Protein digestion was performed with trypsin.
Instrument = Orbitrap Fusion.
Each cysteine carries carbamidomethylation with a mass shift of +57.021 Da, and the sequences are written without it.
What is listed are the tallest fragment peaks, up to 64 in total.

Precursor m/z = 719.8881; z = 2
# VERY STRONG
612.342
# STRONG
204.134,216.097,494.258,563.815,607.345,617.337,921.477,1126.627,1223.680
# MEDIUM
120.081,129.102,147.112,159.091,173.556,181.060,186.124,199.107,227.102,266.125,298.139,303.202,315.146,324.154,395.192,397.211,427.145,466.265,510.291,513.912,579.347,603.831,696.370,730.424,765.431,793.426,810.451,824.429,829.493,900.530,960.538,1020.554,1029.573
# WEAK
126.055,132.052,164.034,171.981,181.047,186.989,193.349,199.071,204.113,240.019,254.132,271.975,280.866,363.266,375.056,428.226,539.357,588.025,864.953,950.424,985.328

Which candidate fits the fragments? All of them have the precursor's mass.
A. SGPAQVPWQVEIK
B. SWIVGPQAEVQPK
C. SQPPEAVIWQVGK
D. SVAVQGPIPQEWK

Option: C; peptide: SQPPEAVIWQVGK. Looking at matched b and y ions, we get 3 for A, 1 for B, 13 for C and 1 for D.

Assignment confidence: 99%
Identified fragments:
129.10,y1-H2O
147.11,y1
159.09,immonium W
186.12,y2-H2O
199.07,b2-NH3
199.11,internal PE-CO
204.13,y2
216.10,b2
227.10,internal PE
298.14,internal PEA
303.20,y3
315.15,internal WQ
324.15,internal PPE
395.19,internal PPEA
428.23,internal IWQ
494.26,internal PPEAV
510.29,internal PEAVI
563.82,y10²⁺
603.83,y11-NH3²⁺
607.35,internal PPEAVI
612.34,y11²⁺
617.34,y5
696.37,internal PEAVIW
730.42,y6
829.49,y7
900.53,y8
1029.57,y9
1126.63,y10
1223.68,y11